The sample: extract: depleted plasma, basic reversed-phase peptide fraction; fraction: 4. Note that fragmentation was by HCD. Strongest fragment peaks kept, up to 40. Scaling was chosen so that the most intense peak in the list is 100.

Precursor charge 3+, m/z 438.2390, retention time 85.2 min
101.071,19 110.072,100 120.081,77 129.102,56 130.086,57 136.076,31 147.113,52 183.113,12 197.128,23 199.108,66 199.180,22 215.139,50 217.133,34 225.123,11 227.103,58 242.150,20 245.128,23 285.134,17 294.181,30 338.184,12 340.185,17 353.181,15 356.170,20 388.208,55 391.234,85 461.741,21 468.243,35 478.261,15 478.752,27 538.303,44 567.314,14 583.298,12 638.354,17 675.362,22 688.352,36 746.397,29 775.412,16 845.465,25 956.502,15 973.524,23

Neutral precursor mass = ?
1311.695 Da, obtained as 3 × (m/z − 1.00728).

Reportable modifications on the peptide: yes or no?
No reportable modification.

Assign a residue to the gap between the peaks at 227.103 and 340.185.
The gap is 113.082, which matches leucine or isoleucine (L/I), residue mass 113.084.

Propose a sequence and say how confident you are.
{"PEIQVAHFPFK": "99%"}

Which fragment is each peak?
147.113: y1, 294.181: y2, 391.234: y3, 538.303: y4, 675.362: y5, 338.184: y5++, 746.397: y6, 845.465: y7, 973.524: y8, 227.103: b2, 340.185: b3, 468.243: b4, 567.314: b5, 638.354: b6, 775.412: b7, 388.208: b7++, 461.741: b8++, 129.102: y1-H2O, 130.086: y1-NH3, 956.502: y8-NH3, 478.752: y8-NH3++, 199.108: a2, 217.133: int(FP-CO), 242.150: int(IQ), 245.128: int(FP), 285.134: int(HF), 356.170: int(AHF), 101.071: immonium Q, 110.072: immonium H, 120.081: immonium F

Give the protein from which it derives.
Alpha-2-antiplasmin (SERPINF2, P08697), residues 283 to 293.